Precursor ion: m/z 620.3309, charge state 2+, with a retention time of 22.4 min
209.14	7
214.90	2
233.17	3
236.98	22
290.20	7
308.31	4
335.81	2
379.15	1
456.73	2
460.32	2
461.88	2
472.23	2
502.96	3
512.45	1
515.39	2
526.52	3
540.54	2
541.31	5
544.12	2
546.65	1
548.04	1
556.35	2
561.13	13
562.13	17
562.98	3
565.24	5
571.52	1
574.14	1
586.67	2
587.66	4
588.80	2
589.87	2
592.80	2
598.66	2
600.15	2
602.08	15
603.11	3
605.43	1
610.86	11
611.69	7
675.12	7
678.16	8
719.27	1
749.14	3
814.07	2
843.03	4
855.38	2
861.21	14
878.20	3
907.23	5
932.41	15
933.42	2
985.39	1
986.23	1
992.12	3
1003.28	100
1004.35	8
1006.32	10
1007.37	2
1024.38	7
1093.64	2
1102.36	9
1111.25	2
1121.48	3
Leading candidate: HVAAWIAENTK
How sure: 99%
Close rivals: none
Mods: none | Elemental formula: C56H86N16O16 | Monoisotopic mass: 1238.6408 Da | Precursor mass error: +5.2 ppm | Intensity explained: 59% | Bond coverage: 8 of 10 | Source protein: Alanine--tRNA ligase (alaS, A0A2T5IR94) | Neutral mass: 1238.647 Da | Residues the ladder does not order: N9-K11
Ion assignments:
- y9, 1003.28
- b2, 236.98
- y5, 562.13
- y8, 932.41
- y7, 861.21
- precursor-H2O^2+, 610.86
- y10, 1102.36
- y9 isotope, 1004.35
- b6, 678.16
- y6, 675.12
- b5, 565.24
- b8, 878.20
- y5 isotope, 562.98
- b7, 749.14
- y8 isotope, 933.42
- y5-H2O, 544.12

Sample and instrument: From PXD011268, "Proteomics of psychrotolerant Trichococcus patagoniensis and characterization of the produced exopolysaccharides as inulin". Species sampled: Trichococcus patagoniensis. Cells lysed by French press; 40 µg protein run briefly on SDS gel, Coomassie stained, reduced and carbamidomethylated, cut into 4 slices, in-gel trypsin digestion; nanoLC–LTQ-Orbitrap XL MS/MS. Recorded for this sample: strain: DSM 18806T; material: cells; treatment: growth at 0 °C; extract: French press lysate, in-gel tryptic digest; fraction: gel slice a. Proteolysis was carried out with trypsin. Fragmentation method: CID. The fragment scans are low resolution (about ±0.5 m/z).